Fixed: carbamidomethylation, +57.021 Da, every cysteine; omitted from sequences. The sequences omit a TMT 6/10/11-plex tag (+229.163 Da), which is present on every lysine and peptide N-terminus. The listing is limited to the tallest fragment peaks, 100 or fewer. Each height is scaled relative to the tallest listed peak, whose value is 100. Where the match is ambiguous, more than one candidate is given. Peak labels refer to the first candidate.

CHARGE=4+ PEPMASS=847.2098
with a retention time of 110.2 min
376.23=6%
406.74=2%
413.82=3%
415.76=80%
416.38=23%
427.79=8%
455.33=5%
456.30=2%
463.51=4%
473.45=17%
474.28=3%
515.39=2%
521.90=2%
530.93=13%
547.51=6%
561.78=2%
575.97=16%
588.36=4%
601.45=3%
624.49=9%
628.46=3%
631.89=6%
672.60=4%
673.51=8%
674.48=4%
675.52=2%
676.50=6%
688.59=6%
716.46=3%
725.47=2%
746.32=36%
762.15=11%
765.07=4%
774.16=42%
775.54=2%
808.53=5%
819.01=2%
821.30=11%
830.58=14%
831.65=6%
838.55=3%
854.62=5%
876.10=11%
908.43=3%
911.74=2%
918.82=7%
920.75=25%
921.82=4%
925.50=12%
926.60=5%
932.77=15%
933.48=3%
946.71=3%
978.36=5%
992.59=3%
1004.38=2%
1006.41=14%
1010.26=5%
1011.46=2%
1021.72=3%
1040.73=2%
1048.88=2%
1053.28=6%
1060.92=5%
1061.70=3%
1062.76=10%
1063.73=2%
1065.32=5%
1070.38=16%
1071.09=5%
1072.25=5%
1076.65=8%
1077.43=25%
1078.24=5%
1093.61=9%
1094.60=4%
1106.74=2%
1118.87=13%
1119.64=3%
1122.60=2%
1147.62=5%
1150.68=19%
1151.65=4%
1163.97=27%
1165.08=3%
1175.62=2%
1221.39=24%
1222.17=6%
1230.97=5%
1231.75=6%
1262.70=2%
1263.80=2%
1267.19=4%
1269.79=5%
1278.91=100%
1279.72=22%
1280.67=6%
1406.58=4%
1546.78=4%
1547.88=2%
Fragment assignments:
* 1278.91 = b_22 2+
* 415.76 = y_3 2+
* 774.16 = b_13 2+
* 746.32 = y_16 3+
* 1163.97 = b_20 2+
* 920.75 = y_12 2+
* 1221.39 = b_21 2+
* 1150.68 = b_9
* 473.45 = y_4 2+
* 1070.38 = y_15 2+
* 575.97 = b_9 2+
* 932.77 = b_16 2+
* 830.58 = y_3
* 1006.41 = b_17 2+
* 1118.87 = y_16 2+
* 530.93 = y_5 2+
* 925.50 = b_6
* 762.15 = y_9 2+
* 876.10 = b_15 2+
* 821.30 = y_19 3+
* 1062.76 = b_18 2+
* 1093.61 = b_8
* 624.49 = b_10 2+
* 427.79 = b_5 2+
* 376.23 = y_1
* 831.65 = y_3 M+1
* 854.62 = b_5
* 926.60 = b_6 M+1
* 1151.65 = b_9 M+1
* 1094.60 = b_8 M+1
* 1546.78 = b_13
* 628.46 = b_3
* 1021.72 = y_14 2+
* 1262.70 = y_7
* 725.47 = b_4
* 1175.62 = y_6
* 515.39 = b_2
* 1547.88 = b_13 M+1
* 1263.80 = y_7 M+1
Candidates, best first:
* ERIPEAPAGPPSDFGLFLSDDDPKK, near certain
Modifications: only the fixed ones
Elemental formula: C145[13C]12H244N33[15N]3O46
Calculated monoisotopic mass: 3384.8174 Da
Precursor mass error: -2.2 ppm
Protein match: Talin-1 (TLN1, Q9Y490)
Measured neutral mass: 3384.810 Da

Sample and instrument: Organism: Homo sapiens. Sample details: fraction: 2. Proteolysis was carried out with trypsin. The fragmentation method was CID, and the measurements were made on Orbitrap Fusion Lumos. Fragment tolerance: 0.5 m/z.